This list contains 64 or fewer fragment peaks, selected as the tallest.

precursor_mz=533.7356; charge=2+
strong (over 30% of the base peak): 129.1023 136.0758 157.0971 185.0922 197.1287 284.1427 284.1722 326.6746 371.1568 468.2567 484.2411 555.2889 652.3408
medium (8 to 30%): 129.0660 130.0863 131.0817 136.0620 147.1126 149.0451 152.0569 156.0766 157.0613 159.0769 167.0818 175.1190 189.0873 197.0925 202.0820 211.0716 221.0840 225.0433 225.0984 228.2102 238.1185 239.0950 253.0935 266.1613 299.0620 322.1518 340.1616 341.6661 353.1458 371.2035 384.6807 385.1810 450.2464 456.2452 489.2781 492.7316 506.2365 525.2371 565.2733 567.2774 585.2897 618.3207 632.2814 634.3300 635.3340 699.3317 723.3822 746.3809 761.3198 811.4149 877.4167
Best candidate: QLENEMM[+15.9949]R (0.60); QLENEM[+15.9949]MR (0.25)
Taxon: Homo sapiens | Precursor neutral mass: 1065.457 Da
Peak labels under the best match:
- 175.1190: y1
- 322.1518: y2
- 632.2814: y5-CH4SO
- 761.3198: y6-CH4SO
Likely also present: STMQELNSR (2+), giving b2 189.0873, y4 489.2781, y5 618.3207, y6 746.3809, y7 877.4167

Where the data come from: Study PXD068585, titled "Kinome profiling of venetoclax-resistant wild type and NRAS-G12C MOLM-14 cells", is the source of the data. Source organism: Homo sapiens. Sample details: strain: MOLM-14; material: cells; genotype: NRAS G12C; extract: multiplexed kinase inhibitor bead enrichment. Enzymatic digestion was performed using trypsin. Note that the data were acquired on Q Exactive HF with HCD fragmentation.